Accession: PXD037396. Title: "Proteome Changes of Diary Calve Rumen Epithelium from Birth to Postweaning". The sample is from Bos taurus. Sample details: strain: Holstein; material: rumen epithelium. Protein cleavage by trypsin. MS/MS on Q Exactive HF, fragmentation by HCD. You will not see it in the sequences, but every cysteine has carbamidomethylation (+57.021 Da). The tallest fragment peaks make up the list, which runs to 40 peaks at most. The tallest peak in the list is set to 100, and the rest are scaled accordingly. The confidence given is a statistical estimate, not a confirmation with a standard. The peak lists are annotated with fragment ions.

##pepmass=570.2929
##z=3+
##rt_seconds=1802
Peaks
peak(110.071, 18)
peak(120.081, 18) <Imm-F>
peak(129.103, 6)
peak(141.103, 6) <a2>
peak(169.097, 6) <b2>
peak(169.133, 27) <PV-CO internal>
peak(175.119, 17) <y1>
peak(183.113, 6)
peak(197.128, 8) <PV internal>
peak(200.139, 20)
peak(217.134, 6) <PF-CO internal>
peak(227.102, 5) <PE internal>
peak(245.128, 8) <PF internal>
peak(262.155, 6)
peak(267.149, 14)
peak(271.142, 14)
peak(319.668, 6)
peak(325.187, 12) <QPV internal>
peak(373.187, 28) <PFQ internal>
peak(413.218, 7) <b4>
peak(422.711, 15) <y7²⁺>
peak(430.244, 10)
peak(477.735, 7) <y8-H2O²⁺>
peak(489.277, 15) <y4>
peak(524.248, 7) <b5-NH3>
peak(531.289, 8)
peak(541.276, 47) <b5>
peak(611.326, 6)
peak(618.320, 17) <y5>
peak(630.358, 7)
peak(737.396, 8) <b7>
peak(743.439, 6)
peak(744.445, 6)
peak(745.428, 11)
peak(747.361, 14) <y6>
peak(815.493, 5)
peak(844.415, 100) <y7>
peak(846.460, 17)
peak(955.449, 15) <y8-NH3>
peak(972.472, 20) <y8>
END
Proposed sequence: PAPFQPVQPEESQVR
How sure: almost certain, 99%
PTMs: none
Formula: C76H117N21O24
Monoisotopic mass: 1707.8580 Da
Precursor error: -0.7 ppm
Bonds covered: 9 of 14
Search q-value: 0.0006
Protein: Alpha-2-macroglobulin like 1 (A2ML1, F1MB32)
Residues: 720-734
Protein's organism: Bos taurus
Measured neutral mass: 1707.857 Da